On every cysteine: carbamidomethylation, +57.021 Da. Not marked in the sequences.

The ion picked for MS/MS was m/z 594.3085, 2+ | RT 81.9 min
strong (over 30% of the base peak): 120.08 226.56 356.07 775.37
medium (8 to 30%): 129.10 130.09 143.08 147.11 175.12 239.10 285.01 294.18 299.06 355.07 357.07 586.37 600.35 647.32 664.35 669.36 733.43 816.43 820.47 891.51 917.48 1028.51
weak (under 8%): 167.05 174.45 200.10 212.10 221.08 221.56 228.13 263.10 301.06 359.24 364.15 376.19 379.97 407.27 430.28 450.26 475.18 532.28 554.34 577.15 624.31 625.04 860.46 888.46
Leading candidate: AAQTFDFLFK
Est. probability: 0.99
Modified residues: none
Chemical formula: C58H82N12O15
Calculated mass: 1186.6023 Da
Explained intensity: 28%
Backbone bonds with an ion: 8 of 9
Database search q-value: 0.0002
Stretches of unproven order: none
Ions assigned:
| m/z | ion |
|---|---|
| 147.11 | y1 |
| 294.18 | y2 |
| 407.27 | y3 |
| 554.34 | y4 |
| 669.36 | y5 |
| 816.43 | y6 |
| 917.48 | y7 |
| 143.08 | b2 |
| 129.10 | y1-H2O |
| 130.09 | y1-NH3 |
| 1028.51 | y8-NH3 |
| 364.15 | internal TFD |
| 120.08 | imm(F) |

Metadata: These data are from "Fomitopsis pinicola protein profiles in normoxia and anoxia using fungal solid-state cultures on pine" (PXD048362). Taxonomy: Fomitopsis pinicola. The peptides result from digestion with trypsin. The experiment used Orbitrap Exploris 480 as its mass spectrometer.